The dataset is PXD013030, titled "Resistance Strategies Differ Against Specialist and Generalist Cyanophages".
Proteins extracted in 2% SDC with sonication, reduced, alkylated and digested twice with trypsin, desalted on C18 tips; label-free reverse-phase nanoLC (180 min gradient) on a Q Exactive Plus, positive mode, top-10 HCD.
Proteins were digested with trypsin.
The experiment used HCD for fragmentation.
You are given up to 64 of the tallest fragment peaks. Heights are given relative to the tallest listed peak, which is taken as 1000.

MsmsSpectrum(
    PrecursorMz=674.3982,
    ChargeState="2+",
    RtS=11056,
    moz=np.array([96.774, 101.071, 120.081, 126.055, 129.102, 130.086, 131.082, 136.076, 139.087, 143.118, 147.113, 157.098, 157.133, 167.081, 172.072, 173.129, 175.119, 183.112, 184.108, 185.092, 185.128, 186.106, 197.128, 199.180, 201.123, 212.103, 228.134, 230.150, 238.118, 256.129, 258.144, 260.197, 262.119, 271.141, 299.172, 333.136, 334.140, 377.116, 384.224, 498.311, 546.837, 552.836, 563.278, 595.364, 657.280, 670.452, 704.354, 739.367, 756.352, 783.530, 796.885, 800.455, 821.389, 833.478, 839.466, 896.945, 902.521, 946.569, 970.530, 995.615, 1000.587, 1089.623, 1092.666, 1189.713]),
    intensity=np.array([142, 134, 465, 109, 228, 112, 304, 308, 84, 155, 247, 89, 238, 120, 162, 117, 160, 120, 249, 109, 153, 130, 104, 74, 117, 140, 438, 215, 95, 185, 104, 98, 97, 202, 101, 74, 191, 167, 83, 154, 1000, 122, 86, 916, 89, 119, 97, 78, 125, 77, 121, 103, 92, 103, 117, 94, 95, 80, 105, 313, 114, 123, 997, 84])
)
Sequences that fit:
  (+57.02)-TPPPDLPSLLLK (confidence 75%)
Fragment ions: y1-H2O = 129.102, y1-NH3 = 130.086, a1 = 131.082, y1 = 147.113, internal PS-CO = 157.098, internal PS-H2O = 167.081, internal SL-CO = 173.129, internal SL-H2O = 183.112, internal PS = 185.092, internal SL = 201.123, a2 = 228.134, b2-H2O = 238.118, b2 = 256.129, y2 = 260.197, y9++ = 498.311, y10++ = 546.837, y11++ = 595.364, y6 = 670.452, y7 = 783.530, y9 = 995.615, y10 = 1092.666, y11 = 1189.713